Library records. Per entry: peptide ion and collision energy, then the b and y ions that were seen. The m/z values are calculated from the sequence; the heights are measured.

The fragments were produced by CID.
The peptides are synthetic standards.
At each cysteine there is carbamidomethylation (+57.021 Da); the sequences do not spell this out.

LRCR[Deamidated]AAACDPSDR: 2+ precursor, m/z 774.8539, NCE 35
peak(474.231, 10000) = y4 / peak(587.308, 100) = b4 / peak(640.261, 200) = y11²⁺ / peak(729.382, 400) = b6 / peak(891.362, 100) = y8 / peak(960.450, 100) = b8 / peak(962.400, 200) = y9 / peak(1075.477, 10000) = b9 / peak(1374.589, 900) = b12

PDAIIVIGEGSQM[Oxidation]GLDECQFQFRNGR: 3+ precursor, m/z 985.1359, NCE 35
peak(284.124, 300) = b3 / peak(397.208, 1000) = b4 / peak(462.744, 200) = y7²⁺ / peak(510.292, 1200) = b5 / peak(606.788, 300) = y9²⁺ / peak(609.361, 1899) = b6 / peak(671.309, 800) = y10²⁺ / peak(722.445, 1300) = b7 / peak(728.823, 300) = y11²⁺ / peak(777.411, 100) = y6
peak(779.466, 500) = b8 / peak(785.365, 300) = y12²⁺ / peak(813.876, 400) = y13²⁺ / peak(887.393, 800) = y14²⁺ / peak(908.509, 700) = b9 / peak(924.480, 200) = y7 / peak(951.423, 500) = y15²⁺ / peak(965.530, 500) = b10 / peak(994.939, 100) = y16²⁺ / peak(1023.449, 3301) = y17²⁺
peak(1052.562, 200) = b11 / peak(1087.971, 2400) = y18²⁺ / peak(1116.481, 10000) = y19²⁺ / peak(1173.024, 5898) = y20²⁺ / peak(1180.621, 200) = b12 / peak(1212.569, 100) = y9 / peak(1222.558, 6401) = y21²⁺ / peak(1279.100, 1200) = y22²⁺ / peak(1304.612, 200) = b23²⁺ / peak(1327.656, 300) = b13
peak(1335.642, 700) = y23²⁺ / peak(1341.612, 400) = y10 / peak(1371.160, 100) = y24²⁺ / peak(1428.674, 200) = y25²⁺ / peak(1497.762, 100) = b15

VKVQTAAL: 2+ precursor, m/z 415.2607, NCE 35
peak(132.102, 2700) = y1 / peak(203.139, 2900) = y2 / peak(228.171, 3701) = b2 / peak(274.176, 600) = y3 / peak(314.195, 200) = b6²⁺ / peak(327.239, 1300) = b3 / peak(349.713, 2800) = b7²⁺ / peak(375.224, 5601) = y4 / peak(455.298, 5000) = b4 / peak(503.282, 900) = y5
peak(556.345, 1200) = b5 / peak(602.351, 6001) = y6 / peak(627.382, 3799) = b6 / peak(698.420, 10000) = b7 / peak(730.446, 500) = y7

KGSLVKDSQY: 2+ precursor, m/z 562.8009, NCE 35
peak(182.081, 600) = y1 / peak(186.124, 700) = b2 / peak(273.156, 400) = b3 / peak(310.140, 500) = y2 / peak(364.719, 200) = b7²⁺ / peak(370.185, 200) = y6²⁺ / peak(386.240, 2500) = b4 / peak(397.172, 1700) = y3 / peak(408.235, 1000) = b8²⁺ / peak(426.727, 200) = y7²⁺
peak(470.243, 500) = y8²⁺ / peak(472.264, 5400) = b9²⁺ / peak(485.308, 10000) = b5 / peak(498.753, 1600) = y9²⁺ / peak(512.199, 500) = y4 / peak(613.403, 3201) = b6 / peak(640.294, 5098) = y5 / peak(728.430, 3401) = b7 / peak(739.362, 3899) = y6 / peak(815.462, 3201) = b8
peak(852.446, 1100) = y7 / peak(939.478, 2100) = y8 / peak(943.521, 1600) = b9 / peak(996.500, 9102) = y9

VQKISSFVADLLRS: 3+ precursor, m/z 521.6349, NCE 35
peak(228.134, 790) = b2 / peak(244.663, 263) = y4²⁺ / peak(262.151, 1843) = y2 / peak(337.695, 1053) = y6²⁺ / peak(356.229, 1053) = b3 / peak(375.235, 5263) = y3 / peak(387.229, 2106) = y7²⁺ / peak(395.727, 1053) = b7²⁺ / peak(445.261, 7371) = b8²⁺ / peak(460.764, 263) = y8²⁺
peak(469.313, 263) = b4 / peak(480.779, 6317) = b9²⁺ / peak(488.319, 3159) = y4 / peak(504.280, 6317) = y9²⁺ / peak(538.293, 3949) = b10²⁺ / peak(556.345, 263) = b5 / peak(594.835, 2632) = b11²⁺ / peak(603.346, 7371) = y5 / peak(604.338, 2632) = y11²⁺ / peak(643.377, 527) = b6
peak(651.377, 790) = b12²⁺ / peak(668.385, 2632) = y12²⁺ / peak(674.383, 10000) = y6 / peak(729.427, 5000) = b13²⁺ / peak(732.414, 1053) = y13²⁺ / peak(773.452, 790) = y7 / peak(790.446, 1843) = b7 / peak(889.514, 1053) = b8

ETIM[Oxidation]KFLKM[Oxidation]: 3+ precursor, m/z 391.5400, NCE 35
peak(166.053, 1158) = y1 / peak(204.120, 211) = y3²⁺ / peak(277.654, 1158) = y4²⁺ / peak(294.148, 2947) = y2 / peak(310.160, 211) = b5²⁺ / peak(341.701, 10000) = y5²⁺ / peak(344.182, 211) = b3 / peak(383.694, 2737) = b6²⁺ / peak(407.232, 6104) = y3 / peak(415.219, 7476) = y6²⁺
peak(440.236, 211) = b7²⁺ / peak(471.761, 2632) = y7²⁺ / peak(491.217, 105) = b4 / peak(504.283, 1578) = b8²⁺ / peak(522.285, 1473) = y8²⁺ / peak(554.301, 1473) = y4 / peak(619.312, 211) = b5

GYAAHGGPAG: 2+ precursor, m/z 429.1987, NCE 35
peak(221.092, 1100) = b2 / peak(244.129, 500) = y3 / peak(248.119, 600) = y6²⁺ / peak(292.129, 600) = b3 / peak(301.151, 100) = y4 / peak(307.638, 900) = b7²⁺ / peak(319.156, 500) = y8²⁺ / peak(356.164, 2200) = b8²⁺ / peak(358.172, 400) = y5 / peak(363.166, 700) = b4
peak(391.683, 10000) = b9²⁺ / peak(400.688, 400) = y9²⁺ / peak(495.231, 1000) = y6 / peak(500.225, 400) = b5 / peak(566.268, 1500) = y7 / peak(614.268, 800) = b7 / peak(637.305, 4299) = y8 / peak(711.321, 400) = b8

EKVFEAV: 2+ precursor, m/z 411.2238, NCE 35
peak(118.086, 2856) = y1 / peak(189.123, 10000) = y2 / peak(318.166, 4285) = y3 / peak(352.684, 4285) = b6²⁺ / peak(465.234, 5713) = y4 / peak(564.303, 5713) = y5 / peak(704.361, 7144) = b6

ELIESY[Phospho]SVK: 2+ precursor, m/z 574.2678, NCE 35
peak(243.134, 3401) = b2 / peak(246.181, 300) = y2 / peak(333.213, 1200) = y3 / peak(356.218, 800) = b3 / peak(396.662, 600) = y6²⁺ / peak(453.204, 8599) = y7²⁺ / peak(485.261, 400) = b4 / peak(509.746, 300) = y8²⁺ / peak(663.275, 10000) = y5 / peak(792.318, 9800) = y6
peak(815.322, 100) = b6 / peak(905.402, 3601) = y7 / peak(1001.423, 200) = b8

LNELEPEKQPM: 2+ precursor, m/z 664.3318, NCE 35
peak(228.134, 300) = b2 / peak(247.111, 4900) = y2 / peak(316.657, 200) = y5²⁺ / peak(357.177, 1100) = b3 / peak(375.170, 300) = y3 / peak(470.261, 500) = b4 / peak(486.247, 700) = y8²⁺ / peak(503.265, 500) = y4 / peak(541.280, 500) = b9²⁺ / peak(550.768, 400) = y9²⁺
peak(589.806, 1000) = b10²⁺ / peak(599.304, 2900) = b5 / peak(607.790, 400) = y10²⁺ / peak(632.307, 500) = y5 / peak(696.356, 200) = b6 / peak(729.360, 7202) = y6 / peak(825.399, 500) = b7 / peak(858.403, 1300) = y7 / peak(953.494, 1000) = b8 / peak(971.487, 600) = y8
peak(1081.552, 10000) = b9 / peak(1100.529, 400) = y9